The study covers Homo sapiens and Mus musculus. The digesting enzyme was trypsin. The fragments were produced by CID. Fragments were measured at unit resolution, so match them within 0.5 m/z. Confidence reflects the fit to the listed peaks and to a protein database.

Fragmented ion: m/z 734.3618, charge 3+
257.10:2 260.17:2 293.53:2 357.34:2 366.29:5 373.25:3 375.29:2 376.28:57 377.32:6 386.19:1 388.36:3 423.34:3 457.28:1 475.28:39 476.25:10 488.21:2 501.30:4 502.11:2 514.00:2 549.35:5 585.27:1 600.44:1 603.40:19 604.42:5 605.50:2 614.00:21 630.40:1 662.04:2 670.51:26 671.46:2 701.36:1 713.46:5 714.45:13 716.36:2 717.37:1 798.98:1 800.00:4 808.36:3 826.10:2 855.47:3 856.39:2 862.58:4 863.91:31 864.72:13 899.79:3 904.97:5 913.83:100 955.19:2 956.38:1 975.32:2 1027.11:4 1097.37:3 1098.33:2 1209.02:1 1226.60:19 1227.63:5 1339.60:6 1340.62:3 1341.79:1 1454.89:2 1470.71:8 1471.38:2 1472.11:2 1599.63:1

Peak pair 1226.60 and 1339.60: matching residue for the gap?
They sit 113.00 apart, and that matches leucine or isoleucine (L/I) (residue mass 113.08).

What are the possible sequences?
NPGVGNGDDEAAELMQQVK[TMT6plex]
Chance of being right: 99%

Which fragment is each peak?
366.29  y_4^2
376.28  y_1
377.32  y_1 13C
475.28  y_2
476.25  y_2 13C
549.35  b_12^2
603.40  y_3
604.42  y_3 13C
614.00  b_13^2
670.51  b_14^2
713.46  y_4-H2O
714.45  y_4-NH3
800.00  b_16^2
808.36  b_9-H2O
862.58  y_5
863.91  b_17^2
913.83  b_18^2
1097.37  b_12
1226.60  b_13
1227.63  b_13 13C
1339.60  b_14
1340.62  b_14 13C
1470.71  b_15

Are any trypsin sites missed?
No, none.

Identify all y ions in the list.
y1, y2, y3, y4 and y5.

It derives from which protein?
Microtubule-associated protein RP/EB family member 1 (Mapre1, Q61166, Mus musculus), residues 183 to 201.